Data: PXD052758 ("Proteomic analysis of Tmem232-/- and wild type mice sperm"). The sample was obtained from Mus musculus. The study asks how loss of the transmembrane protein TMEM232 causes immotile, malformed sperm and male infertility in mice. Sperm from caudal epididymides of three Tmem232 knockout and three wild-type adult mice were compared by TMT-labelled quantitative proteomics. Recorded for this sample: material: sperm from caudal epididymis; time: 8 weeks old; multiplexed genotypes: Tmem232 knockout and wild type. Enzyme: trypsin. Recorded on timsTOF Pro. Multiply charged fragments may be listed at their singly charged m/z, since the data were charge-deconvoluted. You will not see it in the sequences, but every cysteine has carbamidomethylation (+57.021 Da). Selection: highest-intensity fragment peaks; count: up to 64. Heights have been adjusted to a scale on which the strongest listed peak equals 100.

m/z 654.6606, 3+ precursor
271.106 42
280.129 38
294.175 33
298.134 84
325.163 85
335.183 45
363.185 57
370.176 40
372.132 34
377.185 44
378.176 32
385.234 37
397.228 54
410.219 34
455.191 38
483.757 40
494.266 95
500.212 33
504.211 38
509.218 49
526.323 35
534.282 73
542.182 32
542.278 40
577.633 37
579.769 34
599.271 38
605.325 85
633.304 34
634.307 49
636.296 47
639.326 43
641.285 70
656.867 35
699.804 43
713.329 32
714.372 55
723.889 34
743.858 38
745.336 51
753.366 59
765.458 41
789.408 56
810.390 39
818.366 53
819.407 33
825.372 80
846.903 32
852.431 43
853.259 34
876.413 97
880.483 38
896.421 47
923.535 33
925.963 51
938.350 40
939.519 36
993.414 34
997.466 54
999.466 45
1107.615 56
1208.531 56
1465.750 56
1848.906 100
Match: LPNFGSHVLTAAEMEAFK (0.99)
Monoisotopic mass: 1960.9717 Da
Precursor error: -6.0 ppm
Neutral mass: 1960.960 Da
Assignments:
271.106 42 unassigned
280.129 38 unassigned
294.175 33 unassigned
298.134 84 unassigned
325.163 85 unassigned
335.183 45 unassigned
363.185 57 unassigned
370.176 40 unassigned
372.132 34 unassigned
377.185 44 b7++
378.176 32 unassigned
385.234 37 unassigned
397.228 54 unassigned
410.219 34 unassigned
455.191 38 unassigned
483.757 40 unassigned
494.266 95 y4+
500.212 33 unassigned
504.211 38 unassigned
509.218 49 unassigned
526.323 35 unassigned
534.282 73 unassigned
542.182 32 unassigned
542.278 40 unassigned
577.633 37 unassigned
579.769 34 unassigned
599.271 38 b6-NH3+
605.325 85 unassigned
633.304 34 unassigned
634.307 49 unassigned
636.296 47 unassigned
639.326 43 unassigned
641.285 70 unassigned
656.867 35 unassigned
699.804 43 unassigned
713.329 32 unassigned
714.372 55 unassigned
723.889 34 unassigned
743.858 38 unassigned
745.336 51 unassigned
753.366 59 b7+
765.458 41 unassigned
789.408 56 unassigned
810.390 39 y15-H2O++
818.366 53 unassigned
819.407 33 y15++
825.372 80 y7+
846.903 32 unassigned
852.431 43 b8+
853.259 34 unassigned
876.413 97 y16++
880.483 38 unassigned
896.421 47 y8+
923.535 33 unassigned
925.963 51 unassigned
938.350 40 unassigned
939.519 36 unassigned
993.414 34 unassigned
997.466 54 y9+
999.466 45 unassigned
1107.615 56 unassigned
1208.531 56 unassigned
1465.750 56 unassigned
1848.906 100 y17+